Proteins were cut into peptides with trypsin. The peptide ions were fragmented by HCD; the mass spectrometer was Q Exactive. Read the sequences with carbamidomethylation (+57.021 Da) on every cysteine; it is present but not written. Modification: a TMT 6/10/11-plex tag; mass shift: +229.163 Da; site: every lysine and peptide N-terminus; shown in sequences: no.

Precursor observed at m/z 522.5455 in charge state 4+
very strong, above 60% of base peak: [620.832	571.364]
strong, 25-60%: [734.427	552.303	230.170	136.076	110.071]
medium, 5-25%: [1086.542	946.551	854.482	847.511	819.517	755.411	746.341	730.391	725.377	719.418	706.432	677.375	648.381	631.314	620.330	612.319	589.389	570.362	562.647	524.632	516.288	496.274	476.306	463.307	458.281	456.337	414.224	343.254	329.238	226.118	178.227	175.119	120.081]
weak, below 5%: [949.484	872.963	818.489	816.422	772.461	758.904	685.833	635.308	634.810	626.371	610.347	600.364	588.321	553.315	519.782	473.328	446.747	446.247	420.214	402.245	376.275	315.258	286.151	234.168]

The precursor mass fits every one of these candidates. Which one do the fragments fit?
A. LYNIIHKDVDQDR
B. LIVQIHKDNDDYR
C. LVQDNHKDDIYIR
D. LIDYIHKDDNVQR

The answer is D. Counting the matched b and y ions gives 3 for A, 5 for B, 3 for C and 19 for D.

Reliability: 99%
Annotation: 571.364 is b3, 620.832 is y8(2+), 734.427 is b4, 110.071 is immonium H, 552.303 is y7(2+), 230.170 is intact tag, 136.076 is immonium Y, 516.288 is y4, 746.341 is y6, 414.224 is y8(3+), 847.511 is b5, 175.119 is y1, 631.314 is y5, 343.254 is b1, 456.337 is b2, 677.375 is y9(2+), 706.432 is a4, 562.647 is b10(3+), 524.632 is b9(3+), 725.377 is internal-HKDD, 819.517 is a5, 612.319 is y8-NH3(2+), 816.422 is y11(2+), 610.347 is internal-HKD, 588.321 is internal-KDD, 872.963 is y12(2+), 315.258 is a1, 758.904 is y10(2+), 286.151 is y2-NH3, 402.245 is y3